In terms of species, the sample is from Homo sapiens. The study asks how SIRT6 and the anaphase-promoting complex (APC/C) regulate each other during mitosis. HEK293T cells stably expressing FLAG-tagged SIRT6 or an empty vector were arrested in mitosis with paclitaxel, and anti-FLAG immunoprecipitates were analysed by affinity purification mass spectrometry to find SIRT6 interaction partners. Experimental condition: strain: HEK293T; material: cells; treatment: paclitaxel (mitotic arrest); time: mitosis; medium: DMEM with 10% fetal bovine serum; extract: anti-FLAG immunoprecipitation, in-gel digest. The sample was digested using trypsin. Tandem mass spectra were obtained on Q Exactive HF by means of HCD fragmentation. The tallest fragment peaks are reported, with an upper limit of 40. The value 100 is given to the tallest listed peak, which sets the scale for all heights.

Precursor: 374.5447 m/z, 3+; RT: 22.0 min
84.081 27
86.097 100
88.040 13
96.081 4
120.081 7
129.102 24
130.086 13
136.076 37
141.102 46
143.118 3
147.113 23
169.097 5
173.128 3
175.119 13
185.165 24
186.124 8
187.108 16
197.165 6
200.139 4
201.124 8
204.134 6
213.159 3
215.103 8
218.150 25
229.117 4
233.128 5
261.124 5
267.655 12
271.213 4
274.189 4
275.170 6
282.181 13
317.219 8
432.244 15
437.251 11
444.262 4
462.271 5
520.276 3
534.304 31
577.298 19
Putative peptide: (+57.02)-KLYDIDVAK
Confidence in the match: favoured
Runners-up: K(+57.02)LYDIDVAK, outside chance
Protein: Large ribosomal subunit protein uL23 (RPL23A, P62750) | Residues: 115-123 | Species: Homo sapiens
Matched peaks, taking the likeliest candidate:
84.081 27 K-NH3 immonium
86.097 100 L/I immonium
88.040 13 D immonium
96.081 4 unassigned
120.081 7 unassigned
129.102 24 y1-H2O
130.086 13 y1-NH3
136.076 37 Y immonium
141.102 46 b2-H2O++
143.118 3 unassigned
147.113 23 y1
169.097 5 unassigned
173.128 3 unassigned
175.119 13 unassigned
185.165 24 unassigned
186.124 8 b1
187.108 16 int DV-CO
197.165 6 unassigned
200.139 4 y2-H2O
201.124 8 y2-NH3
204.134 6 unassigned
213.159 3 unassigned
215.103 8 int DV
218.150 25 y2
229.117 4 int DI
233.128 5 unassigned
261.124 5 unassigned
267.655 12 unassigned
271.213 4 a2
274.189 4 unassigned
275.170 6 unassigned
282.181 13 b2-NH3
317.219 8 y3
432.244 15 y4
437.251 11 unassigned
444.262 4 b3-H2O
462.271 5 b3
520.276 3 unassigned
534.304 31 unassigned
577.298 19 b4